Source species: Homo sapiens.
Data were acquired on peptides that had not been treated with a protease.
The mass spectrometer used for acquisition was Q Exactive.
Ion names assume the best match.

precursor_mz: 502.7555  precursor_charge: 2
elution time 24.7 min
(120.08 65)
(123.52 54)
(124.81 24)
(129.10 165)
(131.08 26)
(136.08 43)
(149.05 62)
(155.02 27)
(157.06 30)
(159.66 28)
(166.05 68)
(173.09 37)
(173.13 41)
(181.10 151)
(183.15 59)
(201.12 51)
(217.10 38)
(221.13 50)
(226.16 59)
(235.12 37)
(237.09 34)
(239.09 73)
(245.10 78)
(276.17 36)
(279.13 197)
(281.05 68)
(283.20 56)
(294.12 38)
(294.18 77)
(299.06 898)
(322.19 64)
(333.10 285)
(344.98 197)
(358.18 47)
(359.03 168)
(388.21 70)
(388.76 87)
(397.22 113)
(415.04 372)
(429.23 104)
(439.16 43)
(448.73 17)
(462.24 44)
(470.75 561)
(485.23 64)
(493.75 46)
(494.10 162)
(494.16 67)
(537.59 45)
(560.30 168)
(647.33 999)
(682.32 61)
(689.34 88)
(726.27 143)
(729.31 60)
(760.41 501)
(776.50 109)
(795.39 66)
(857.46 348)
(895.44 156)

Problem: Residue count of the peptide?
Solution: The peptide is 8 residues long.

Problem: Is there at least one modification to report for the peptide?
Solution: Yep: oxidation on M1.

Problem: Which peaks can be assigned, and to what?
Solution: 322.19 y2 +RF | 560.30 y4 +TH | 647.33 y5 +S | 760.41 y6 +L | 857.46 y7 +P | 429.23 y7++ | 245.10 b2 +M[+15.9949]P | 358.18 b3 +L | 181.10 b2-CH4SO | 294.18 b3-CH4SO | 217.10 a2 | 470.75 p-CH4SO++ | 493.75 p-H2O++ | 120.08 immonium F

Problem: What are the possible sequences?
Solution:
- M[+15.9949]PLSTHRF (99%)

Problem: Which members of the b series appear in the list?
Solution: b2 and b3.